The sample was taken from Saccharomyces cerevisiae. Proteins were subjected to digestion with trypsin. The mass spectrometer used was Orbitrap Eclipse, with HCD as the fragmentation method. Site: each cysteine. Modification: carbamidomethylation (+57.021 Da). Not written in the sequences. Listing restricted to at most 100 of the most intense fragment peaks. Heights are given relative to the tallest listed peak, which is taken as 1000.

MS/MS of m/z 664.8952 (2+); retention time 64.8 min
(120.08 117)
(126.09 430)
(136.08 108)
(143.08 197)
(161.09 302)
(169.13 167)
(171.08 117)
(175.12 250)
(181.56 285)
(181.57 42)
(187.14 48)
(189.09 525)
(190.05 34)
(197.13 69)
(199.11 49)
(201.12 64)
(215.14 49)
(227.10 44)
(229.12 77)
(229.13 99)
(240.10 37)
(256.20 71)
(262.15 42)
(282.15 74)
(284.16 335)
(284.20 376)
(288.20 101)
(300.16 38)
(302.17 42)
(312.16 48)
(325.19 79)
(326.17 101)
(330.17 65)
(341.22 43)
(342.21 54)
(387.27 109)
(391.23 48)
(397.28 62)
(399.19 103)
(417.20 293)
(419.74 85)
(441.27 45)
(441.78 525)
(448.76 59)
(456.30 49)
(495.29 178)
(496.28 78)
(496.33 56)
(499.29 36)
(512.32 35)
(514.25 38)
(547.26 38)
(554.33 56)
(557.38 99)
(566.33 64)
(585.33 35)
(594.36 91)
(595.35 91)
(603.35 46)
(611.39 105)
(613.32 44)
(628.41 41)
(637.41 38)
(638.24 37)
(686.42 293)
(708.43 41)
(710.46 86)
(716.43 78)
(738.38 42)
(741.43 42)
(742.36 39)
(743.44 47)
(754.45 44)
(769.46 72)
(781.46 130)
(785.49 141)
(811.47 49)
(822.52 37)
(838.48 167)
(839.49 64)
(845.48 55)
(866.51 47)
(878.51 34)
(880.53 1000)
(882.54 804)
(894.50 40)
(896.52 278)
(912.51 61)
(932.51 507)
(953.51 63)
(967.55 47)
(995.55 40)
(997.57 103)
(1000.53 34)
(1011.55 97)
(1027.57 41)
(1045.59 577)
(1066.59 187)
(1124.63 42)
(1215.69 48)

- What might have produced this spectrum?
  IK[Acetyl]ISELEIVSR
ID confidence: 99%

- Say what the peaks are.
  175.12 (y1), 262.15 (y2), 603.35 (y5), 716.43 (y6), 845.48 (y7), 932.51 (y8), 1045.59 (y9), 1215.69 (y10), 284.20 (b2), 397.28 (b3), 456.30 (y4-H2O), 585.33 (y5-H2O), 595.35 (b5-H2O), 708.43 (b6-H2O), 256.20 (a2), 126.09 (K(ac)-NH3 immonium)

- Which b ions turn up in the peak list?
  b2 and b3.

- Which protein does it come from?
  Clustered mitochondria protein 1 (CLU1, Q03690), residues 809 to 819.

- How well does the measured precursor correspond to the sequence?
  Against the calculated m/z of 664.8928, the error is +3.6 ppm.

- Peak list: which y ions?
  y1, y2, y5, y6, y7, y8, y9 and y10.